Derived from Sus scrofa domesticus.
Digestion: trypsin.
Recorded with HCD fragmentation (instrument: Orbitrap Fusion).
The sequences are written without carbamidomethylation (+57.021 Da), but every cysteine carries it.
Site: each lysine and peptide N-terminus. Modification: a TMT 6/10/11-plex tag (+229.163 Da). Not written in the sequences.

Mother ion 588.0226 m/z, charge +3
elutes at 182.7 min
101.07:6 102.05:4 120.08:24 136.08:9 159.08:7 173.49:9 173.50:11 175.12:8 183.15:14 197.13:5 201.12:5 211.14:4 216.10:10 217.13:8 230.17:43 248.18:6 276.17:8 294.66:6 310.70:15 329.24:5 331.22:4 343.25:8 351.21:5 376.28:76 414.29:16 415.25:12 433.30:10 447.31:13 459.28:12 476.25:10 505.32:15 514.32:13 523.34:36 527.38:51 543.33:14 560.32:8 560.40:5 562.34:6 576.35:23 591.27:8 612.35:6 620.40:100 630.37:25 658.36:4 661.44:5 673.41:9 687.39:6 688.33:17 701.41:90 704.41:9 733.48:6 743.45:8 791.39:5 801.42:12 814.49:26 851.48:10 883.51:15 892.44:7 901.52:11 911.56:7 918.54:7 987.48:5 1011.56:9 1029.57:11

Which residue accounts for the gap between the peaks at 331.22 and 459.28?
The gap amounts to 128.06; the matching residue is glutamine (Q) at residue mass 128.06.

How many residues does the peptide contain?
Its length is 11 residues.

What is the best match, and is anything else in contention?
#1 TQELLSQLPFK, firm

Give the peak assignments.
imm. Q 101.07, imm. E 102.05, imm. F 120.08, LP-CO internal 183.15, LS internal 201.12, LP internal 211.14, SQ internal 216.10, tag ion 230.17, y3++ 310.70, b1+ 331.22, y1+ 376.28, b2+ 459.28, y2+ 523.34, a3+ 560.32, y3+ 620.40, b4+ 701.41, y4+ 733.48, b5+ 814.49, b6-H2O+ 883.51, b6+ 901.52, b7-H2O+ 1011.56, b7+ 1029.57